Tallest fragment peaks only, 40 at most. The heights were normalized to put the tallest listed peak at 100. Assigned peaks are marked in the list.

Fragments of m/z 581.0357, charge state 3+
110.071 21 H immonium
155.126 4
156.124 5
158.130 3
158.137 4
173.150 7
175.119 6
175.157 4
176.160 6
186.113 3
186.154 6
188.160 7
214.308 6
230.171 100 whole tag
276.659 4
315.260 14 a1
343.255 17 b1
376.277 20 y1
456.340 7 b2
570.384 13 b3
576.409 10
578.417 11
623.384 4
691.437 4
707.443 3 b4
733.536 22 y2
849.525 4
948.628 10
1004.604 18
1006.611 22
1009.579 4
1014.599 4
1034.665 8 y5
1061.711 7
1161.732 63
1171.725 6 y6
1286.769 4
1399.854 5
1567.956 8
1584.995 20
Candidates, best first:
1. (tmt)-ILNHSVDK(tmt)K(tmt) [0.60]
2. (tmt)-IINHSVDK(tmt)K(tmt) [0.40]
Mass alone cannot separate the I and L versions.

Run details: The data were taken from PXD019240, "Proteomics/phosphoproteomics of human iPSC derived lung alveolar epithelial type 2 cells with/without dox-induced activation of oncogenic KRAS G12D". Sample: Homo sapiens. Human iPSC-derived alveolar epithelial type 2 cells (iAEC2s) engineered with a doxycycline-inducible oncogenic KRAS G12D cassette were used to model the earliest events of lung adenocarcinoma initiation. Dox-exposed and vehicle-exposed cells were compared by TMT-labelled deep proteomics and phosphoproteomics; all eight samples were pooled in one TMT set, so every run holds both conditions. Conditions of this sample: strain: iPSC line with NKX2-1 GFP and SFTPC tdTomato reporters; material: iPSC-derived alveolar epithelial type 2 cells; genotype: doxycycline-inducible KRAS G12D in AAVS1; extract: whole proteome; tmt mix: doxycycline vs vehicle. Protease: trypsin. The peptides were measured on Q Exactive HF-X. The software merged each recognised isotope cluster into one peak at charge 1.